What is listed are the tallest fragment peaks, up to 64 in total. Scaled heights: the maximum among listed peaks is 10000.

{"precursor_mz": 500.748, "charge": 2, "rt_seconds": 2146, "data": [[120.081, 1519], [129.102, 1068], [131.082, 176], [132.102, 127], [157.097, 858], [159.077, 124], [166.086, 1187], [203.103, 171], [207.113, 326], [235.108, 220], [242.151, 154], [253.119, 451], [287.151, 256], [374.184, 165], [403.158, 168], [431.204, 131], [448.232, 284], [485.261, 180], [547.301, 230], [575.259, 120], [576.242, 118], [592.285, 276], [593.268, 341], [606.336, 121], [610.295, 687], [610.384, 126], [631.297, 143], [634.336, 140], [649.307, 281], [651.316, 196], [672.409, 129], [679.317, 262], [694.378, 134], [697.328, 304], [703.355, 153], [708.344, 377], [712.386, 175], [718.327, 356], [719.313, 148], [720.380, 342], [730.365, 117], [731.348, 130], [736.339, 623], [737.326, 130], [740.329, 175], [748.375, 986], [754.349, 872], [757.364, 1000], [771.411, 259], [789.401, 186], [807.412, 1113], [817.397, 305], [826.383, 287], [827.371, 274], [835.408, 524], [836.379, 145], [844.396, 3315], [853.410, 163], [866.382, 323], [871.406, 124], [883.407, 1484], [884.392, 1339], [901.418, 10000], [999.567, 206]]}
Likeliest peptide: VGSFRSNSF [99%]
Formula: C44H65N13O14
Calculated monoisotopic mass: 999.4774 Da
Explained intensity: 78%
From protein: Regulation of nuclear pre-mRNA domain-containing protein 2 (RPRD2, Q5VT52)
Protein positions: 1178-1186
Protein's organism: Homo sapiens
Precursor neutral mass: 999.481 Da
Peaks accounted for:
y8: 901.418
y7: 844.396
imm F: 120.081
y8-H2O: 883.407
y8-NH3: 884.392
y1: 166.086
a8: 807.412
a2: 129.102
y6: 757.364
b7: 748.375
b2: 157.097
y5: 610.295
b8: 835.408
y2: 253.119
a7: 720.380
y5-NH3: 593.268
b8-H2O: 817.397
y7-H2O: 826.383
int(GSFR): 448.232
y5-H2O: 592.285
y7-NH3: 827.371
b5: 547.301
y2-H2O: 235.108
b6: 634.336
b7-NH3: 731.348
a6: 606.336
b7-H2O: 730.365

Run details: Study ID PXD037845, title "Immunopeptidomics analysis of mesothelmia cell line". The sample analysed here came from Homo sapiens. Protease: none. The spectra were recorded on Orbitrap Fusion.